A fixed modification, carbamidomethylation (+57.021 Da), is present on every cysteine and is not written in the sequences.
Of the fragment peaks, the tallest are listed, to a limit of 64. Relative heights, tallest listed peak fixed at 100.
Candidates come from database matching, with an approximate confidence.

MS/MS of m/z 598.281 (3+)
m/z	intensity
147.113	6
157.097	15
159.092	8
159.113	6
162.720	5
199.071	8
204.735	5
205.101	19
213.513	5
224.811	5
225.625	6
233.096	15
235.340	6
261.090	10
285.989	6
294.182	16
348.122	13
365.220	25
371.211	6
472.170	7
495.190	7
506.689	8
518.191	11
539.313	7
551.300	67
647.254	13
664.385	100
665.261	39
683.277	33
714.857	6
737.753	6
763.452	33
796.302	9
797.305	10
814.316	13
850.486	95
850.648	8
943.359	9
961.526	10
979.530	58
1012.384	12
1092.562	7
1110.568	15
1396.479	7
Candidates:
#1 TMDTSFMESVIWAFK | almost certain, 99%
Modified residues: none
Elemental formula: C82H121N17O24S2
Share of listed intensity explained: 83%
Backbone bonds with an ion: 11 of 14
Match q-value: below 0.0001
Protein: Isoleucine--tRNA ligase (ileS, A0A0D8FWJ5)
Assignments: 147.113 y1, 159.092 imm(W), 205.101 a2, 233.096 b2, 261.090 ME internal, 294.182 y2, 348.122 b3, 365.220 y3, 371.211 IWA internal, 495.190 SFME internal, 518.191 b5-18, 551.300 y4, 664.385 y5, 665.261 b6-18, 683.277 b6, 714.857 y12-17^2, 763.452 y6, 796.302 b7-18, 814.316 b7, 850.486 y7, 943.359 b8, 961.526 y8-18, 979.530 y8, 1012.384 b9-18, 1092.562 y9-18, 1110.568 y9

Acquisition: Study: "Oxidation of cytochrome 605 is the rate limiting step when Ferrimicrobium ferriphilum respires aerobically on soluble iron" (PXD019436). Species: Ferrimicrobium acidiphilum DSM 19497. Sample conditions: strain: DSM 19497; material: cells. Peptides were generated by digestion with trypsin. Mass spectrometer Orbitrap Fusion, fragmentation HCD.